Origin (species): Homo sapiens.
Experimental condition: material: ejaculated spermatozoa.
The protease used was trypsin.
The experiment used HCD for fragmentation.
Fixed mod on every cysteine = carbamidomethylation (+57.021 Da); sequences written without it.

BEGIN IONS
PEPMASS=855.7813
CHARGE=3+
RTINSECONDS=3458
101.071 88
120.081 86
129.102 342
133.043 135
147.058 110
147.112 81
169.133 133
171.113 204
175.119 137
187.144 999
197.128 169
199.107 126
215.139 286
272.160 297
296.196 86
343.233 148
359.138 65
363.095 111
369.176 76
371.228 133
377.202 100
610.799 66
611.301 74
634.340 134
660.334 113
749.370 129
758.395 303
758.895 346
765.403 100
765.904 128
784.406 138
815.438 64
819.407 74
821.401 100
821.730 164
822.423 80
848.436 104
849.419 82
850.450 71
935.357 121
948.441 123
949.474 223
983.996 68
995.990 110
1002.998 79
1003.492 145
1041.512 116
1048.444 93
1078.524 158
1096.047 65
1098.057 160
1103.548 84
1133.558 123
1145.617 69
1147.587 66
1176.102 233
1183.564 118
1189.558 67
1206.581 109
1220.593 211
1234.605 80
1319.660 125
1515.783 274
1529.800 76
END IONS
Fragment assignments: y1 at 147.112; y3 at 377.202; y5 at 634.340; y6 at 749.370; y7 at 848.436; y8 at 949.474; y9 at 1078.524; y10 at 1206.581; y11 at 1319.660; y11²⁺ at 660.334; y16²⁺ at 983.996; y17²⁺ at 1041.512; y18²⁺ at 1098.057; y19²⁺ at 1147.587; y20²⁺ at 1176.102; y20³⁺ at 784.406; b2 at 215.139; b3 at 272.160; b4 at 371.228; y1-H2O at 129.102; y10-NH3 at 1189.558; b2-H2O at 197.128; b15-H2O²⁺ at 850.450; a2 at 187.144; a4 at 343.233; int. IG at 171.113; immonium Q at 101.071; immonium F at 120.081
Call: TIGVIDKEKDFLQETVDEKTEK
Estimated probability: 99%
Modifications: none; Chemical formula: C112H185N27O41; Theoretical neutral mass: 2564.3221 Da; Intensity explained: 53%; Species: Homo sapiens